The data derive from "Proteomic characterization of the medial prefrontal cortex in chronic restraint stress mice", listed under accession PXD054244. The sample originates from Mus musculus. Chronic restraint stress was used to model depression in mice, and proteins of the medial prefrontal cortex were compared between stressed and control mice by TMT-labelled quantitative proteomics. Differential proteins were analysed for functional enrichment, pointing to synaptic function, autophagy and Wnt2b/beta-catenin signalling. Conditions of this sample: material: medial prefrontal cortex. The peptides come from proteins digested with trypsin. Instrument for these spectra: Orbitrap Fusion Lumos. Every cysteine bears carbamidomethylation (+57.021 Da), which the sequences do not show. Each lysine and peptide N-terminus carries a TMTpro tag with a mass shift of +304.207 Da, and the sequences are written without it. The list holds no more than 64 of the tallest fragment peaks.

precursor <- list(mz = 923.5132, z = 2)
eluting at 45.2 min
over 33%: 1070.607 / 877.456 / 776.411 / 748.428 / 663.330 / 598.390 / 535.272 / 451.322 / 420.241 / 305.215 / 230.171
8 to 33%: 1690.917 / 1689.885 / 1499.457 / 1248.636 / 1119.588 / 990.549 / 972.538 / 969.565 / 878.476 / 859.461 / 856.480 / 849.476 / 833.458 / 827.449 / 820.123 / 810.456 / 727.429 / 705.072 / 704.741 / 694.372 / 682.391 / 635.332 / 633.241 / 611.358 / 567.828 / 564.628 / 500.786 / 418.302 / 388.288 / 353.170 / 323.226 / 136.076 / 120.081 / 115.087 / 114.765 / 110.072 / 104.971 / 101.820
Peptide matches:
#1 DDQITLEEFK [confident]
Modifications: only the fixed ones
Formula: C70[13C]14H134N14[15N]4O27
Mass error: +5.5 ppm
Share of listed intensity explained: 59%
Backbone bonds with an ion: 9 of 9
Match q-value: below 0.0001
Protein match: Hippocalcin-like protein 4 (Hpcal4, Q8BGZ1)
Location: 163-172
Precursor neutral mass: 1845.012 Da
Stretches of unproven order: none
Peak labels:
535.272 → b2
663.330 → b3
451.322 → y1
305.215 → intact tag
776.411 → b4
877.456 → b5
598.390 → y2
1070.607 → y6
420.241 → b1
859.461 → b5-18
1119.588 → b7
856.480 → y4
1248.636 → b8
727.429 → y3
635.332 → a3
990.549 → b6
972.538 → b6-18
120.081 → immonium F
969.565 → y5